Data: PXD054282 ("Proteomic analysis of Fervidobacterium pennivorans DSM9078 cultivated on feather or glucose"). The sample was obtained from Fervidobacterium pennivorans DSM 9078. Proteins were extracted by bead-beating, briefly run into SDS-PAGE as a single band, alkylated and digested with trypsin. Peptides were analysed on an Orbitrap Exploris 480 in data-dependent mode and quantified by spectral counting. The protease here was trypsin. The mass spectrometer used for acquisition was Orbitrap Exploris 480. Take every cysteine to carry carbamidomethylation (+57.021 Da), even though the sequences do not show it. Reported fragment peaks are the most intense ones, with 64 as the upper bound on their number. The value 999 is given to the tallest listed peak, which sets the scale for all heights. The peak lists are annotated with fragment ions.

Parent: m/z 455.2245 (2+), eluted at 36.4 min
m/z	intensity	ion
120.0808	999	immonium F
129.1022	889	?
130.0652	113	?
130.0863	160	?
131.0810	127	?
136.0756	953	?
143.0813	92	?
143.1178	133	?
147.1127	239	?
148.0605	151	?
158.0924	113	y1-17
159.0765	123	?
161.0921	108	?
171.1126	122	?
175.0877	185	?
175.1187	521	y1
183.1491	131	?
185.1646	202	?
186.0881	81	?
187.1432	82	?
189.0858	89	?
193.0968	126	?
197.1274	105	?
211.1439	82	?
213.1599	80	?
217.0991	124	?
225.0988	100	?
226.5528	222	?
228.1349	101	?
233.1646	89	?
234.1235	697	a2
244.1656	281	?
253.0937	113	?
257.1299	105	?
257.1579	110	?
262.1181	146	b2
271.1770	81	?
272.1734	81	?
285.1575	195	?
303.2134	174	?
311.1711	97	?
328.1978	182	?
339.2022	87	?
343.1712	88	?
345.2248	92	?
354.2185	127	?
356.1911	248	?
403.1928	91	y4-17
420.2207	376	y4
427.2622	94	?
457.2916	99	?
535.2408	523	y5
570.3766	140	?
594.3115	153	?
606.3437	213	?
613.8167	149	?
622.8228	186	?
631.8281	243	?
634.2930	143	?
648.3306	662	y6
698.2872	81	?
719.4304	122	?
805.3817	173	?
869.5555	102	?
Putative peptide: NFLDSSAR
Certainty: near certain
PTMs: none
Chemical formula: C38H60N12O14
Precursor error: -0.8 ppm
Bonds covered: 4 of 7
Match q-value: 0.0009
Protein's organism: Fervidobacterium pennivorans
Neutral mass: 908.434 Da
Order taken from the database: N1-F2, S5-A7